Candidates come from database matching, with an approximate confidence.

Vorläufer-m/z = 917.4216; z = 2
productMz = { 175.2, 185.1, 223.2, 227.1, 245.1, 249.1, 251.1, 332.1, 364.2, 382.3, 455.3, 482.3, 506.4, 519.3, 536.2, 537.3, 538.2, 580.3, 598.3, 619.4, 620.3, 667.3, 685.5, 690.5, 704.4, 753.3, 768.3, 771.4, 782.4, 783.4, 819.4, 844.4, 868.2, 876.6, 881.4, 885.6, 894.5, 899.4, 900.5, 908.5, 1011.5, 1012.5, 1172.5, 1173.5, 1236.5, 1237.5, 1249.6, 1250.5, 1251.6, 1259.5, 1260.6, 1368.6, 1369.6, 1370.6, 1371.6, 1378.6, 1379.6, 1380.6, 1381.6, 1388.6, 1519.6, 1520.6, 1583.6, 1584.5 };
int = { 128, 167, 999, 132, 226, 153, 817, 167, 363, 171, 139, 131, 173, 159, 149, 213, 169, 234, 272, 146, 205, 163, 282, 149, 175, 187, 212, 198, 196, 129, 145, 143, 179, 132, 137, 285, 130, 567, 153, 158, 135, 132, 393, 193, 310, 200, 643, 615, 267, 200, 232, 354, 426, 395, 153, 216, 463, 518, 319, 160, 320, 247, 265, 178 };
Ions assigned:
ion	m/z
y3+ +GQK	332.1
y7+	768.3
y8+ +I	881.4
y11+ +PEE	1236.5
y14+ +MSE	1583.6
b2+ +HI	251.1
b3+ +M	382.3
b5+ +SE	598.3
b15++	844.4
b3-H2O+	364.2
b5-H2O+	580.3
a2+	223.2
y6+ or a6+	667.3
prec-H2O++	908.5
y11+ M+1	1237.5
y14+ M+1	1584.5
Candidate: HIMSEPEEITTM[Oxidation]SGQK (99%)
Modified residues: oxidation on M12
Chemical formula: C75H124N20O29S2
Calculated mass: 1832.8285 Da
Precursor error: +0.1 ppm
Share of listed intensity explained: 29%
Backbone bonds with an ion: 7 of 15
Protein match: Cleavage and polyadenylation specificity factor subunit 3 (CPSF3, Q9UKF6)
Location: 366-381
Measured neutral mass: 1832.829 Da
Order not fixed by the main ion series: H1-I2, S4-E5, P6-E8, T10-S13, G14-Q15

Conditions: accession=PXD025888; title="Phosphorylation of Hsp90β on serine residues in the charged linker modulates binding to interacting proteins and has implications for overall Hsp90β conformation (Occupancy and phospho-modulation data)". Taxon: Homo sapiens. Acquisition was done on Orbitrap Fusion. The fragment scans are low resolution (about ±0.5 m/z).